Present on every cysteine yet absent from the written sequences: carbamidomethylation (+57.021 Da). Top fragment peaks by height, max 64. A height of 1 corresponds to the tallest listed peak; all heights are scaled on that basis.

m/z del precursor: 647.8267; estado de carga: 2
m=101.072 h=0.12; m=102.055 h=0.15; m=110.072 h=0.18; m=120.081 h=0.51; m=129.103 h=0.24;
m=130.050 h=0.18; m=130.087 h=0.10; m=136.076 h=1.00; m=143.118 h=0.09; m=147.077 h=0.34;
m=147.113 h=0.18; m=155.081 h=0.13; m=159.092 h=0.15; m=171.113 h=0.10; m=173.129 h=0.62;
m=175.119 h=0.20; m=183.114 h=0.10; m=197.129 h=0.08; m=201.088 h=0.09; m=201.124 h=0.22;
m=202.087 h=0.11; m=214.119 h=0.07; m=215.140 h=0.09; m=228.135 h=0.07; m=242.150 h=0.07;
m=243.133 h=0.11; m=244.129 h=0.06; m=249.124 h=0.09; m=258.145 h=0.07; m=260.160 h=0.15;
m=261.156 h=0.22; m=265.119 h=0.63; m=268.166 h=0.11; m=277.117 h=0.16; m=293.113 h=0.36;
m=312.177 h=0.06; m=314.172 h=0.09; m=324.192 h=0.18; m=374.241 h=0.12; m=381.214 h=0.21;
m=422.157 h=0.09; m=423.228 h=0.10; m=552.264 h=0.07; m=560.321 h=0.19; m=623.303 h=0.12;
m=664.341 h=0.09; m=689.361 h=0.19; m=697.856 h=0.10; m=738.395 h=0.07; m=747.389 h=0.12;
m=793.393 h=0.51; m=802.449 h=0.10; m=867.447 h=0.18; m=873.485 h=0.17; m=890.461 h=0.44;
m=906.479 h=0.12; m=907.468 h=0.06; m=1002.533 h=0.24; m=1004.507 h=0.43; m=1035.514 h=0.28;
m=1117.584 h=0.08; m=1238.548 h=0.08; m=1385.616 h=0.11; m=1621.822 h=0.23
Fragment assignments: 102.055 [Imm-E], 129.103 [y1-H2O], 130.087 [y1-NH3], 136.076 [Imm-Y], 147.113 [y1], 159.092 [Imm-W], 244.129 [y2-NH3], 261.156 [y2], 265.119 [a2], 293.113 [b2], 314.172 [internal EAI], 374.241 [y3], 422.157 [b3], 560.321 [y4], 689.361 [y5], 802.449 [y6], 873.485 [y7], 1002.533 [y8]
Best hit: YEEAIEWLNK (probable)
Chemical formula: C60H87N13O19
Calculated mass: 1293.6241 Da
Error: +11.4 ppm
Explained intensity: 36%
Cleavages seen: 8 of 9
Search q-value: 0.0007
Protein: asparagine--tRNA ligase (SMACR_02218, A0A8S8ZUV0)
Precursor neutral mass: 1293.639 Da

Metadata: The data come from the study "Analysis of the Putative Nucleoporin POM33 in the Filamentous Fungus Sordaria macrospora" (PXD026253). The sample was prepared from Sordaria macrospora. Recorded for this sample: material: mycelium; medium: biomalt maize medium (BMM), liquid; time: 3 days growth; extract: anti-TagRFP-T pulldown, in-gel tryptic digest. The digestion used trypsin. Which instrument? Q Exactive HF. The software merged each recognised isotope cluster into one peak at charge 1.